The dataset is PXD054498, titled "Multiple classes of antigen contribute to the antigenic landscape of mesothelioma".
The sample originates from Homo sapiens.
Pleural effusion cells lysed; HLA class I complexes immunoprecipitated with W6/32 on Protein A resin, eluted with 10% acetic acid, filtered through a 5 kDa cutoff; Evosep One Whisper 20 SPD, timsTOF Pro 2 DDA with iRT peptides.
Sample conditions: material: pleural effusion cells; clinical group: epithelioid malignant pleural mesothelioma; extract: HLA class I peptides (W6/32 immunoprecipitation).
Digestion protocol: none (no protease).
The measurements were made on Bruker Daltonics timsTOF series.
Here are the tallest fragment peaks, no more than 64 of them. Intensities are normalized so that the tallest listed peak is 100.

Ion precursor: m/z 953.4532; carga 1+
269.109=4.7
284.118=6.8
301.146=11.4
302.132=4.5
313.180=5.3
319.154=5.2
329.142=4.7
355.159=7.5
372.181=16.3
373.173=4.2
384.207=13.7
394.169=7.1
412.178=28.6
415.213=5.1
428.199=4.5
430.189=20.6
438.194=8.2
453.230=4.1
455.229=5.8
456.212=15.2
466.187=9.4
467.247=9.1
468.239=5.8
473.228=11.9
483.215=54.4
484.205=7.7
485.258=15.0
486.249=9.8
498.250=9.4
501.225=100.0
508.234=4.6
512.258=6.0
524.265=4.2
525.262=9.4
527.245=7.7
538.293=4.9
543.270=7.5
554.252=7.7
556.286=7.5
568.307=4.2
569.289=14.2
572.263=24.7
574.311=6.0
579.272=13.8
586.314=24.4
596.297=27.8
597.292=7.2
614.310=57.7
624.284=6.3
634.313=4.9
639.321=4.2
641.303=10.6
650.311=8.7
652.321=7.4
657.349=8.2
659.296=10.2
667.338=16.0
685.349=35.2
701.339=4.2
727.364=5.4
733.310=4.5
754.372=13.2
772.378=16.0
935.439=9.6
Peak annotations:
269.109 → y2 +SY
453.230 → y4 +IA
524.265 → y5 +A
652.321 → y6 +Q
302.132 → b3 +ETA
430.189 → b4 +Q
501.225 → b5 +A
614.310 → b6 +I
685.349 → b7 +A
772.378 → b8 +S
634.313 → y6-H2O
412.178 → b4-H2O
483.215 → b5-H2O
484.205 → b5-NH3
596.297 → b6-H2O
597.292 → b6-NH3
667.338 → b7-H2O
754.372 → b8-H2O
473.228 → a5
586.314 → a6
657.349 → a7
935.439 → parent-H2O
301.146 → internal TAQ
313.180 → internal QAI
372.181 → internal TAQA
Top hit: ETAQAIASY 99%
Theoretical neutral mass: 952.4502 Da
Cleavages seen: 6 of 8
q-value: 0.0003
Protein match: Alpha-1,3-mannosyl-glycoprotein 2-beta-N-acetylglucosaminyltransferase (MGAT1, P26572)
Residues: 147-155
Precursor neutral mass: 952.446 Da
Order not shown by the fragments: E1-A3